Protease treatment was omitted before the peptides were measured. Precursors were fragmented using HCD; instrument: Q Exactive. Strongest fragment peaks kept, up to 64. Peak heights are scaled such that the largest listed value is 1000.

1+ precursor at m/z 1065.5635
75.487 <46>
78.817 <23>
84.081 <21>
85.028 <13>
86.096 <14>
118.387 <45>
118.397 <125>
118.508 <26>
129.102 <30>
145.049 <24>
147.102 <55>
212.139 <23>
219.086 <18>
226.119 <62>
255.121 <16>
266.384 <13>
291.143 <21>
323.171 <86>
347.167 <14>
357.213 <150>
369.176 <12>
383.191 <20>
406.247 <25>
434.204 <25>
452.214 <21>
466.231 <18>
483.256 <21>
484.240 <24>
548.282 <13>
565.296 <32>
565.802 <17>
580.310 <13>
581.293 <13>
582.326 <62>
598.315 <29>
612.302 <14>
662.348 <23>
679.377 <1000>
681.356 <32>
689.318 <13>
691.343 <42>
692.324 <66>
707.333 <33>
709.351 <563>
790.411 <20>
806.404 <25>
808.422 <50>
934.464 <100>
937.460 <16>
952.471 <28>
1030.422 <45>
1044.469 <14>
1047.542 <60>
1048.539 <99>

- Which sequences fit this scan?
  KEEPPQPQL
Match confidence: very strong
Lower-ranked matches: -

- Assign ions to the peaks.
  {"y6+": 679.377, "b6+": 709.351, "y3+": 357.213, "b8+": 934.464, "parent-NH3+": 1048.539, "int. PPQ": 323.171, "b6-NH3+": 692.324, "y5+": 582.326, "int. PQ": 226.119, "parent-H2O+": 1047.542, "y7+": 808.422, "b6-H2O+": 691.343, "a6+": 681.356, "y5-NH3+": 565.296, "b7+": 806.404, "b4+": 484.240, "y6-NH3+": 662.348, "int. EPPQ": 452.214, "immonium K-NH3": 84.081, "y7-H2O+": 790.411, "b4-H2O+": 466.231, "y8+": 937.460, "immonium L/I": 86.096, "b5+": 581.293, "int. PPQPQ": 548.282}

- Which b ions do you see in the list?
  b4, b5, b6, b7 and b8.

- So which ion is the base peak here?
  Peak m/z 679.377 -> y6+: the last 6 residues (PPQPQL), charge 1+.

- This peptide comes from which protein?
  GEL complex subunit OPTI (RAB5IF, Q9BUV8), residues 7 to 15.

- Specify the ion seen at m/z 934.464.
  That's b8+ at m/z 934.464, in other words the first 8 residues (KEEPPQPQ), charge 1+.